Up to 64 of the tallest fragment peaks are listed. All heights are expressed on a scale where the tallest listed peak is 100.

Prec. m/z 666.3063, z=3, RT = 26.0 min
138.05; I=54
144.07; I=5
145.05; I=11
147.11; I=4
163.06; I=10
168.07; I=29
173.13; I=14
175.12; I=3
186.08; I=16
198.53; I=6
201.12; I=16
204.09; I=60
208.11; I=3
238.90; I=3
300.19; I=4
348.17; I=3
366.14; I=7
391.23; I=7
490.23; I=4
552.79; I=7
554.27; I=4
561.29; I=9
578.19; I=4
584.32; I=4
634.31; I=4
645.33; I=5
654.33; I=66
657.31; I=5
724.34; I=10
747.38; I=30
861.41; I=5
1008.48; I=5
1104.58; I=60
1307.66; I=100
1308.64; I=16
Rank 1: SIVFHYPN(+892.32)K, strong
Modified residues: an N-glycan of composition HexNAc2Hex3 on N8; Chemical formula: C87H133N15O38; Theoretical neutral mass: 1995.8936 Da; Precursor mass error: +1.7 ppm; Matched intensity: 71%; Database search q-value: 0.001; Taxon: Sordaria macrospora; Observed mass: 1995.897 Da
What each peak is:
144.07  oxonium HexNAc fragment
147.11  y1
168.07  oxonium HexNAc-2H2O
173.13  a2
186.08  oxonium HexNAc-H2O
201.12  b2
204.09  oxonium HexNAc
300.19  b3
366.14  oxonium HexHexNAc
552.79  Y0^2+
584.32  b5
654.33  Y1^2+
747.38  b6
1104.58  Y0
1307.66  Y1

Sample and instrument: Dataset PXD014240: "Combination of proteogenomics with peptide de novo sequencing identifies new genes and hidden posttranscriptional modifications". Sample from Sordaria macrospora. Conditions of this sample: strain: R19027 (wild type); genotype: wild type; genome: PRJNA391581; material: mycelium; time: 7 days; medium: BMM liquid medium; method: trypsin digestion, pH 8. The digesting enzyme was trypsin.